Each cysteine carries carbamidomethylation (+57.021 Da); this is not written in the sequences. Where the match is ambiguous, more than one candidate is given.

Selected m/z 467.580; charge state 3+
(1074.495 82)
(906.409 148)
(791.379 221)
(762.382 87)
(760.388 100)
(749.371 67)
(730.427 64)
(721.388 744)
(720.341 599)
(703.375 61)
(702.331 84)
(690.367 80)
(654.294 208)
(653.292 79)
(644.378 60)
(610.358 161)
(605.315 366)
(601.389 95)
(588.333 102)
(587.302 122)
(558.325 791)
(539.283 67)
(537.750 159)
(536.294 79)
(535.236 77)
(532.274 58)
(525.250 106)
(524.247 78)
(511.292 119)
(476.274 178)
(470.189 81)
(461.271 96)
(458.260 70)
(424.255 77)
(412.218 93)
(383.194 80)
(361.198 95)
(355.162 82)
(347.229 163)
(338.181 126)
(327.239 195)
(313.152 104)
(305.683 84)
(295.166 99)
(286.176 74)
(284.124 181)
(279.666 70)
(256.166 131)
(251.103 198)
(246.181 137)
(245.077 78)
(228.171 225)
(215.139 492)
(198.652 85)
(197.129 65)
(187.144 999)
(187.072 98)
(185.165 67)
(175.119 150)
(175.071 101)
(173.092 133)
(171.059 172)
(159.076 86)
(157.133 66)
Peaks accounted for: 228.171 -> b2, 246.181 -> y2, 284.124 -> internal-PAD, 305.683 -> b6++, 327.239 -> b3, 347.229 -> y3, 355.162 -> internal-PADA, 383.194 -> internal-VPAD, 458.260 -> y4-H2O, 470.189 -> internal-PADAD, 476.274 -> y4, 537.750 -> y10++, 587.302 -> y5-H2O, 605.315 -> y5, 610.358 -> b6, 702.331 -> y6-H2O, 720.341 -> y6, 791.379 -> y7, 906.409 -> y8, 1074.495 -> y10
Proposed sequence: VKVPADADEETVK (confidence 0.99)
Mods: none
Formula: C60H101N15O23
Theoretical neutral mass: 1399.7195 Da
Intensity explained: 33%
Backbone bonds with an ion: 9 of 12
Observed mass: 1399.718 Da
Order taken from the database: V1-K2, P4-A5, V12-K13

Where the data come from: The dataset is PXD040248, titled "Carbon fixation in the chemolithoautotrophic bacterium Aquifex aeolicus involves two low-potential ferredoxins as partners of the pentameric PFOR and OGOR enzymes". Biological source: Aquifex aeolicus. Sample conditions: strain: VF5; material: cells; medium: SME mineral medium with thiosulfate under H2/CO2; time: late exponential phase; extract: total protein extract (5% SDS), S-Trap digestion. Proteins were subjected to digestion with trypsin. MS2 spectra: HCD, acquired on Q Exactive.